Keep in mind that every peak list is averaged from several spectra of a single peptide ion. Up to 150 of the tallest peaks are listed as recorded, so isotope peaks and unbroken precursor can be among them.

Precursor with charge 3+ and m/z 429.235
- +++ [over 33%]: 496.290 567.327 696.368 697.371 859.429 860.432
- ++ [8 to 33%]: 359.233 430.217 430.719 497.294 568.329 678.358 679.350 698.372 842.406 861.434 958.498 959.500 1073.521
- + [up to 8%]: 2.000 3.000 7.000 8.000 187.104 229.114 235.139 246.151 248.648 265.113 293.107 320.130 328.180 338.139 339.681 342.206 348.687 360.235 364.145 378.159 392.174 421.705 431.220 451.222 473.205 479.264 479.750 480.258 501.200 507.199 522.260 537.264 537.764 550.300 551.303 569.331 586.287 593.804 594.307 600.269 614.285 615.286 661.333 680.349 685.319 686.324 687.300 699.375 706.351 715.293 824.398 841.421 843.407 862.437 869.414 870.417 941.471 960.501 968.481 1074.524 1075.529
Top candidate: VLDVYEAHLAR, secure
Modifications: none | Elemental formula: C58H92N16O17 | Order not fixed by the main ion series: A10-R11
Ion assignments: 246.15 (y2 +AR), 359.23 (y3 +L), 496.29 (y4 +H), 248.65 (y4 2+), 567.33 (y5 +A), 696.37 (y6 +E), 348.69 (y6 2+), 859.43 (y7 +Y), 958.50 (y8 +V), 479.75 (y8 2+), 1073.52 (y9 +D), 537.26 (y9 2+), 593.80 (y10 2+ +L), 328.18 (b3 +VLD), 342.21 (y3-NH3), 479.26 (y4-NH3), 550.30 (y5-NH3), 678.36 (y6-H2O), 339.68 (y6-H2O 2+), 841.42 (y7-H2O), 842.41 (y7-NH3), 421.71 (y7-NH3 2+), 941.47 (y8-NH3), 229.11 (internal-LD), 265.11 (internal-YE-CO), 293.11 (internal-YE), 320.13 (internal-EAH-H2O), 338.14 (internal-EAH), 364.15 (internal-YEA), 378.16 (internal-DVY), 392.17 (internal-VYE), 451.22 (internal-EAHL), 501.20 (internal-YEAH), 507.20 (internal-DVYE), 360.24 (y3 isotope), 480.26 (y8 2+ isotope), 497.29 (y4 isotope), 537.76 (y9 2+ isotope), 551.30 (y5-NH3 isotope), 568.33 (y5 isotope), 569.33 (y5 2nd isotope), 594.31 (y10 2+ isotope), 697.37 (y6 isotope), 698.37 (y6 2nd isotope), 699.38 (y6 3rd isotope), 843.41 (y7-NH3 isotope), 860.43 (y7 isotope), 861.43 (y7 2nd isotope), 862.44 (y7 3rd isotope), 959.50 (y8 isotope), 960.50 (y8 2nd isotope), 1074.52 (y9 isotope), 1075.53 (y9 2nd isotope)

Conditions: The sample comes from Zea mays. The method of fragmentation was CID.